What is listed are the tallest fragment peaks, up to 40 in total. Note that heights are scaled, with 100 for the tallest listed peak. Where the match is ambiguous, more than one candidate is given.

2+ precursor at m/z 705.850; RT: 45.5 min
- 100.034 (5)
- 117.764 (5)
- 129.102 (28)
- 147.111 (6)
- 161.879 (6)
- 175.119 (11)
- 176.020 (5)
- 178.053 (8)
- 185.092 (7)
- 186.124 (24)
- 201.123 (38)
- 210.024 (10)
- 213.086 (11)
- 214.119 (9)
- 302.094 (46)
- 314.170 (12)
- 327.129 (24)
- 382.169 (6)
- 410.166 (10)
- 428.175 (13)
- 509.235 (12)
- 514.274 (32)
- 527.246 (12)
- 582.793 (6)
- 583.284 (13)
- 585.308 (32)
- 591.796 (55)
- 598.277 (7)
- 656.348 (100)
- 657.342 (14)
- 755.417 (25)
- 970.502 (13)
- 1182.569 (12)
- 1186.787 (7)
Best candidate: DIPDNTVAAGNPAR (high)
Modifications: none; Molecular formula: C58H95N19O22; Calculated monoisotopic mass: 1409.6899 Da; Observed mass: 1409.685 Da; Order not fixed by the main ion series: D1-I2, P3-D4, N5-T6, G10-A13
Marked peaks:
- 175.119: y1
- 185.092: PD-CO internal
- 201.123: a2
- 213.086: PD internal
- 327.129: PDN internal
- 428.175: PDNT internal
- 514.274: y5
- 527.246: PDNTV internal
- 582.793: y12-H2O^2
- 583.284: y12-NH3^2
- 585.308: y6
- 591.796: y12^2
- 656.348: y7
- 755.417: y8
- 970.502: y10

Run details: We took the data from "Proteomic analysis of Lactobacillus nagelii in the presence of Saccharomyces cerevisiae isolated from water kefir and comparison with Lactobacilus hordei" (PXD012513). Conditions of this sample: organism: Liquorilactobacillus hordei; strain: TMW 1.1822; material: whole culture cells; treatment: none (single culture); time: 10 hour; medium: water kefir medium. Protein digestion was performed with trypsin. The spectra come from Q Exactive HF, and fragmentation was by HCD.